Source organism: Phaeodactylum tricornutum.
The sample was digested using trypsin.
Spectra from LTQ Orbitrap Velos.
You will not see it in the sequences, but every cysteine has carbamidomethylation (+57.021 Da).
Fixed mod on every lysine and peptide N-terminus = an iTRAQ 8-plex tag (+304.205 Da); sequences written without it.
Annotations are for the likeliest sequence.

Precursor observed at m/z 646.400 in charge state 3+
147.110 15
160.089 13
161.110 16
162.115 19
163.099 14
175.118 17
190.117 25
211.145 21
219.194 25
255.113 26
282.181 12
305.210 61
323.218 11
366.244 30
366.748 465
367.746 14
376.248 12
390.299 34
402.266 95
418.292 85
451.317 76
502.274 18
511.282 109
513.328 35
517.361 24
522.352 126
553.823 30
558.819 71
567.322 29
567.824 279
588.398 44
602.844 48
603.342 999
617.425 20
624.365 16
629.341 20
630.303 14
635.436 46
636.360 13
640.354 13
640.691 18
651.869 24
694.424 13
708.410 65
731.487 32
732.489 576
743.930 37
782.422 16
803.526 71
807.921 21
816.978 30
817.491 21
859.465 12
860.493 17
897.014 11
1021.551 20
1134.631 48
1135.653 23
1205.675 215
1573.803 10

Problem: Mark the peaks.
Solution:
451.317	y1
522.352	y2
635.436	y3
732.489	y4
366.748	y4 2+
803.526	y5
402.266	y5 2+
1021.551	b7
511.282	b7 2+
1134.631	b8
567.824	b8 2+
1205.675	b9
603.342	b9 2+
651.869	b10 2+
708.410	b11 2+
743.930	b12 2+
617.425	y3-H2O
502.274	b7-H2O 2+
558.819	b8-H2O 2+
211.145	int(PL)
282.181	int(LAP)
305.210	cleaved tag

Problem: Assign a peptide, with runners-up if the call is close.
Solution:
#1 RPTSSTSLAPLAK (confidence 90%)

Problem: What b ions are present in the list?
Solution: b7, b8, b9, b10, b11 and b12.

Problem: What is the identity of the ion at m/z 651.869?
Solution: Peak at m/z 651.869, assigned b10 2+: the first 10 residues (RPTSSTSLAP), charge 2+.